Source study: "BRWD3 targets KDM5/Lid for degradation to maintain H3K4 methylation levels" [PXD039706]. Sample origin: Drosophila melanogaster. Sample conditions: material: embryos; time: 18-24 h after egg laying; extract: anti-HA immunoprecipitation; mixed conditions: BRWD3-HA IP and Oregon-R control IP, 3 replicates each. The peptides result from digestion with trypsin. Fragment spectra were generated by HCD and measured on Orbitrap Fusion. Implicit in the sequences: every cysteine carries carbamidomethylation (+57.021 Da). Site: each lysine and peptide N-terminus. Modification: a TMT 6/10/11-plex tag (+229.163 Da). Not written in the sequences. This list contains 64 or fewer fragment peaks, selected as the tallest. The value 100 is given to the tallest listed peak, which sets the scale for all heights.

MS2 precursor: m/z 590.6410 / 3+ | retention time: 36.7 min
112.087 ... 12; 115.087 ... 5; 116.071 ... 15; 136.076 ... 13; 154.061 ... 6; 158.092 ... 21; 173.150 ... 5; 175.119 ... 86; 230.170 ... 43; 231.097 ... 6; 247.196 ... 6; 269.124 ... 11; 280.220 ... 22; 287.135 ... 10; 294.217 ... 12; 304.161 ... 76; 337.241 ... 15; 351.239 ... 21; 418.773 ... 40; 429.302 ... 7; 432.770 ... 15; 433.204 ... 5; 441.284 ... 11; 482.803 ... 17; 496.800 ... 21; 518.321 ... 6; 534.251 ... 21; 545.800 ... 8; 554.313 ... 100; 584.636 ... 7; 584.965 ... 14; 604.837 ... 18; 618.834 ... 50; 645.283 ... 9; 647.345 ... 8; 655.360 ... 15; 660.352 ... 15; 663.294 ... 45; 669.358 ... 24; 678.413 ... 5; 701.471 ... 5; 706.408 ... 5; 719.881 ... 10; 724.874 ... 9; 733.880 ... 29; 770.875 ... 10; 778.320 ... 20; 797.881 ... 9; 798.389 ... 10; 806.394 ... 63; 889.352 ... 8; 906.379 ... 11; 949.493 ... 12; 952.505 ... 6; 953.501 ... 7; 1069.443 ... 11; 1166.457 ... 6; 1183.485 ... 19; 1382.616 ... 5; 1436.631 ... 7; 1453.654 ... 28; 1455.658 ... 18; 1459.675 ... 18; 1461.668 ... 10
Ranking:
1. KNYQDETEER (0.99)
PTMs: only the fixed ones
Elemental formula: C69[13C]8H122N18[15N]2O27
Calculated monoisotopic mass: 1768.8997 Da
Precursor error: +0.8 ppm
Intensity explained: 64%
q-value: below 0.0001
Order not shown by the fragments: none
Peaks accounted for:
112.087 ... 12 R-NH3 immonium; 115.087 ... 5 unknown; 116.071 ... 15 unknown; 136.076 ... 13 Y immonium; 154.061 ... 6 unknown; 158.092 ... 21 y1-NH3; 173.150 ... 5 unknown; 175.119 ... 86 y1; 230.170 ... 43 intact tag; 231.097 ... 6 internal ET; 247.196 ... 6 unknown; 269.124 ... 11 unknown; 280.220 ... 22 unknown; 287.135 ... 10 y2-NH3; 294.217 ... 12 b1++; 304.161 ... 76 y2; 337.241 ... 15 unknown; 351.239 ... 21 b2++; 418.773 ... 40 unknown; 429.302 ... 7 unknown; 432.770 ... 15 b3++; 433.204 ... 5 y3; 441.284 ... 11 unknown; 482.803 ... 17 unknown; 496.800 ... 21 b4++; 518.321 ... 6 unknown; 534.251 ... 21 y4; 545.800 ... 8 b5-NH3++; 554.313 ... 100 b5++; 584.636 ... 7 prec-H2O+++; 584.965 ... 14 prec-NH3+++; 604.837 ... 18 unknown; 618.834 ... 50 b6++; 645.283 ... 9 y5-H2O; 647.345 ... 8 unknown; 655.360 ... 15 unknown; 660.352 ... 15 b7-H2O++; 663.294 ... 45 y5; 669.358 ... 24 b7++; 678.413 ... 5 unknown; 701.471 ... 5 b2; 706.408 ... 5 unknown; 719.881 ... 10 unknown; 724.874 ... 9 b8-H2O++; 733.880 ... 29 b8++; 770.875 ... 10 unknown; 778.320 ... 20 y6; 797.881 ... 9 unknown; 798.389 ... 10 unknown; 806.394 ... 63 unknown; 889.352 ... 8 y7-NH3; 906.379 ... 11 y7; 949.493 ... 12 unknown; 952.505 ... 6 unknown; 953.501 ... 7 unknown; 1069.443 ... 11 y8; 1166.457 ... 6 y9-NH3; 1183.485 ... 19 y9; 1382.616 ... 5 unknown; 1436.631 ... 7 unknown; 1453.654 ... 28 unknown; 1455.658 ... 18 unknown; 1459.675 ... 18 unknown; 1461.668 ... 10 unknown